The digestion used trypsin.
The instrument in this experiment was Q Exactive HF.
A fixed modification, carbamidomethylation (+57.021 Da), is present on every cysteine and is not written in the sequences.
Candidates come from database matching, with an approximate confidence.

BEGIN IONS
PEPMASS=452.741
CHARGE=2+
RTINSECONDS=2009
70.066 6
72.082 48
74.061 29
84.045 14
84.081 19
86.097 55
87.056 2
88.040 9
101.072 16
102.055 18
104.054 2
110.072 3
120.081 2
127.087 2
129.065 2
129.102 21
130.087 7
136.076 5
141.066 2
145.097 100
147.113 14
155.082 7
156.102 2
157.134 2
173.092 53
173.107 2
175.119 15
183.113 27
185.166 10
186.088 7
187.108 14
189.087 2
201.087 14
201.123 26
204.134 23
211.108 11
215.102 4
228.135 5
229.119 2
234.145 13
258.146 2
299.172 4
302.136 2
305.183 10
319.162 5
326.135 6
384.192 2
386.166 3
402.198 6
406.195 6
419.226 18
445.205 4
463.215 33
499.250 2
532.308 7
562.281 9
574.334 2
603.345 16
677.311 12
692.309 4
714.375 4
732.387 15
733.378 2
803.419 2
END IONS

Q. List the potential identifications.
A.
1) TAEAINASK (0.99)

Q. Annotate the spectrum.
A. a(1) 74.061 | Imm-E-H2O 84.045 | Imm-K-NH3 84.081 | Imm-L/I 86.097 | Imm-N 87.056 | Imm-E 102.055 | y(1)-H2O 129.102 | y(1)-NH3 130.087 | a(2) 145.097 | y(1) 147.113 | b(2)-H2O 155.082 | b(2) 173.092 | NA internal 186.088 | AE internal 201.087 | IN internal 228.135 | y(2) 234.145 | y(5)-NH3²⁺ 258.146 | AIN internal 299.172 | b(3) 302.136 | y(3) 305.183 | y(4)-NH3 402.198 | y(4) 419.226 | y(5) 532.308 | y(6) 603.345 | y(7)-H2O 714.375 | y(7) 732.387 | y(8) 803.419
Looks chimeric with: EVDVGSDGK (2+), giving y(2) 204.134 | b(2) 229.119 | y(3) 319.162 | y(4) 406.195 | y(5) 463.215 | y(6) 562.281 | y(7) 677.311